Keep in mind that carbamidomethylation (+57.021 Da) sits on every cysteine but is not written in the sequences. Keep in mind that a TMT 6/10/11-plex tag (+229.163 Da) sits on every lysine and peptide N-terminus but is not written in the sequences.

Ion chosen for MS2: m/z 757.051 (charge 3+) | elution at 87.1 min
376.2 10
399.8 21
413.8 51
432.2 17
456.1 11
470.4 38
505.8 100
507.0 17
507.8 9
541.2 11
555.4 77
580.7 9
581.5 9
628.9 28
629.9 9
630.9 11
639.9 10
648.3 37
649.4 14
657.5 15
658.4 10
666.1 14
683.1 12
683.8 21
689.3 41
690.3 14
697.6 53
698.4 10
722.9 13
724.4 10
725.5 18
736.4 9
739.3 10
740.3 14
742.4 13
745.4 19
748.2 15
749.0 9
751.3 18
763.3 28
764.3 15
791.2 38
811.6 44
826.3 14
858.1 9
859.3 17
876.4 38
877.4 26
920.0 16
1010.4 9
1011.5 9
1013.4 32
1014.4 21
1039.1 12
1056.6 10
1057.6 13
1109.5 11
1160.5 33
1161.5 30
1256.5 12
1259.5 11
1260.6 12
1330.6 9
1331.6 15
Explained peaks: 432.2 [y4], 648.3 [y6 +SE], 763.3 [y7 +D], 876.4 [y8 +L], 1013.4 [y9 +H], 1160.5 [y10 +F], 580.7 [y10++], 1259.5 [y11 +V], 1330.6 [y12 +A], 722.9 [y13++ +L], 791.2 [y14++ +H], 689.3 [b4], 826.3 [b5 +H], 413.8 [b5++], 470.4 [b6++ +L], 1010.4 [b7 +A], 505.8 [b7++], 1109.5 [b8 +V], 555.4 [b8++], 1256.5 [b9 +F], 628.9 [b9++], 697.6 [b10++ +H], 811.6 [b12++ +LD], 1039.1 [b17-H2O++], 666.1 [y12++ or b16+++], 751.3 [p-H2O+++], 649.4 [y6 iso1], 690.3 [b4 iso1], 764.3 [y7 iso1], 877.4 [y8 iso1], 1014.4 [y9 iso1], 1161.5 [y10 iso1]
Peptide matches:
#1 DTQDHLAVFHLDSEASVR (0.99)
Molecular formula: C95[13C]4H154N27[15N]O33
Calculated monoisotopic mass: 2268.1338 Da
Backbone bonds with an ion: 10 of 17
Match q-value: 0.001
Source protein: Laminin subunit alpha-5 (LAMA5, O15230)
Location: 1157-1174

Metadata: Origin (species): Homo sapiens. Protease: trypsin. Fragmentation: CID; instrument: Orbitrap Fusion. The fragment scans are low resolution (about ±0.5 m/z).